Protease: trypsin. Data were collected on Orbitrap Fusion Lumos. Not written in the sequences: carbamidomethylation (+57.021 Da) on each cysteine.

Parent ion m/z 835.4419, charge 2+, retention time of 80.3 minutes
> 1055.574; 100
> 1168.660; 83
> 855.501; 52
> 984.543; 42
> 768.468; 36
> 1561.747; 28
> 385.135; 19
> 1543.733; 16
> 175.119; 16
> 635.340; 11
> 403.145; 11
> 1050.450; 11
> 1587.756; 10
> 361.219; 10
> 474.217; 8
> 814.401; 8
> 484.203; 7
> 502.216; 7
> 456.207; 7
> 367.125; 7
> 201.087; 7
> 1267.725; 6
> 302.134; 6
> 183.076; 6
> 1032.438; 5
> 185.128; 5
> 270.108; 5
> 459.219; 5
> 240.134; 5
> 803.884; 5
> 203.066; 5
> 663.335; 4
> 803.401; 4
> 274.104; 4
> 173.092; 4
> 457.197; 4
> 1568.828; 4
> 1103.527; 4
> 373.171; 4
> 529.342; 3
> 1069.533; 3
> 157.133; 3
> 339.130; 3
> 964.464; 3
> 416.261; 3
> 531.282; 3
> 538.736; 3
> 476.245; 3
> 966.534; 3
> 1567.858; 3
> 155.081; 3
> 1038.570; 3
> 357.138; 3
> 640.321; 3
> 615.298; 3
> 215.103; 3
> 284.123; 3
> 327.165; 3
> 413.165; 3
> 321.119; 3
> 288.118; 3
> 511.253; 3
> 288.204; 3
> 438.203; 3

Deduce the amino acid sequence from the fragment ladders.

The precursor at m/z 835.4419 with charge 2+ has a neutral mass of 1668.869 Da.

From a start of water plus a proton (19.018), the y ions read from the C-terminal end:
y1 175.119: +156.101 = R
y2 288.204: +113.085 = L/I
y3 416.261: +128.057 = Q
y4 529.342: +113.081 = L/I
y ion 768.468: +239.126 = a gap, not read here
y ion 855.501: +87.033 = S
y ion 984.543: +129.042 = E
y ion 1055.574: +71.031 = A
y ion 1168.660: +113.086 = L/I
y ion 1267.725: +99.065 = V
Last y ion to MH+: 402.15 = a gap, not read here

b fragments, read from the N-terminus, starting with one proton (1.007):
b2 201.087: +200.080 = tentatively A + E, order unknown
b3 288.118: +87.031 = S
b4 403.145: +115.027 = D
b5 502.216: +99.071 = V
b6 615.298: +113.082 = L/I

Sequence with mass gaps: (200.080 Da)SDVLAES(239.126 Da)LQLR. Mass does not tell L from I, so L stands for either.

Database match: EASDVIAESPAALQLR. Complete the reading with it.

The gap of 200.080 is EA, calculated 200.080.
The gap of 239.126 is PAA, calculated 239.127.
Calculated mass 1668.868 Da; observed 1668.869 Da.

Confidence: very strong, 99%
Explained peaks: {"175.12": "y1", "288.20": "y2", "416.26": "y3", "529.34": "y4", "768.47": "y7", "855.50": "y8", "984.54": "y9", "1055.57": "y10", "1168.66": "y11", "1267.73": "y12", "201.09": "b2", "288.12": "b3", "403.15": "b4", "502.22": "b5", "615.30": "b6", "966.53": "y9-H2O", "1038.57": "y10-NH3", "183.08": "b2-H2O", "270.11": "b3-H2O", "385.14": "b4-H2O", "484.20": "b5-H2O", "173.09": "a2", "474.22": "a5", "157.13": "int(IA-CO)", "185.13": "int(IA)", "203.07": "int(SD)", "215.10": "int(DV)", "240.13": "int(PAA)", "274.10": "int(ASD)", "284.12": "int(SDV-H2O)", "302.13": "int(SDV)", "327.17": "int(SPAA)", "373.17": "int(ASDV)"}